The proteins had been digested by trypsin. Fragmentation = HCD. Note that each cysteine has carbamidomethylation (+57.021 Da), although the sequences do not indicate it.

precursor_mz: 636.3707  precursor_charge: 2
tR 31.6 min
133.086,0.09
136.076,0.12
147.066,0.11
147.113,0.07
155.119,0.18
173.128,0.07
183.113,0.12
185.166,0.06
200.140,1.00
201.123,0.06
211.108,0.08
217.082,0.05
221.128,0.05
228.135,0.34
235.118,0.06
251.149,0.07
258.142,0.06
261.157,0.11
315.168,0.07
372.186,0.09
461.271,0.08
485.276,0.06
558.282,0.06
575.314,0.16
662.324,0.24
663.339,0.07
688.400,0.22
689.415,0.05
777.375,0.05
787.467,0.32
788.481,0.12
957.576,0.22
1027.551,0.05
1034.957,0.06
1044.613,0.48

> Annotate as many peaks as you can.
[(147.113, "y1"), (173.128, "internal-LS-CO"), (183.113, "internal-LS-H2O"), (200.140, "a2"), (201.123, "internal-LS"), (211.108, "b2-NH3"), (228.135, "b2"), (261.157, "y2"), (315.168, "b3"), (372.186, "b4"), (461.271, "y4"), (485.276, "b5"), (558.282, "y5-NH3"), (575.314, "y5"), (688.400, "y6"), (787.467, "y7"), (957.576, "y9"), (1044.613, "y10")]

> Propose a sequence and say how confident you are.
NLSGIVLNSINK
Confidence: 99%

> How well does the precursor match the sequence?
Referenced to the computed m/z of 636.3695, the error is +1.8 ppm.

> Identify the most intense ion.
m/z 200.140 is a2: the first 2 residues (NL), charge 1+, minus CO.

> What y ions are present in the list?
y1, y2, y4, y5, y6, y7, y9 and y10.

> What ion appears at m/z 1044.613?
The signal at m/z 1044.613 is annotated y10: the last 10 residues (SGIVLNSINK), charge 1+.